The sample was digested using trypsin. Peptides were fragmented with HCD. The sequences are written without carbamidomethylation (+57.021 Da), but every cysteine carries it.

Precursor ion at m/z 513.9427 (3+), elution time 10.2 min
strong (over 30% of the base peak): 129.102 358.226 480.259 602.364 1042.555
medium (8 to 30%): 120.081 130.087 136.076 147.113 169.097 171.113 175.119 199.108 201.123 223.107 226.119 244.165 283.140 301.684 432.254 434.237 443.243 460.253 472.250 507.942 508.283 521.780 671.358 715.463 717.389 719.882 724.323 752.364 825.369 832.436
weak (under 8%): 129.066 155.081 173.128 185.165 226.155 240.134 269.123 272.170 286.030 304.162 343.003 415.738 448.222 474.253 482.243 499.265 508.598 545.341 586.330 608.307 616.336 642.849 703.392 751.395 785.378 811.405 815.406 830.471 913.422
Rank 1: TPGNKPDDLGLKER
Probability correct: 0.99
Modifications: none
Elemental formula: C65H110N20O23
Calculated mass: 1538.8053 Da
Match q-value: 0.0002
Labelled peaks:
155.08: int(PG)
171.11: a2
175.12: y1
199.11: b2
226.16: int(KP)
269.12: int(PGN)
301.68: y5 2+
304.16: y2
358.23: y6 2+
415.74: y7 2+
432.25: y3
480.26: b5-H2O
507.94: p-H2O 3+
521.78: y9 2+
545.34: y4
602.36: y5
642.85: y11 2+
671.36: y12 2+
719.88: y13 2+
825.37: b8
830.47: y7
1042.56: y9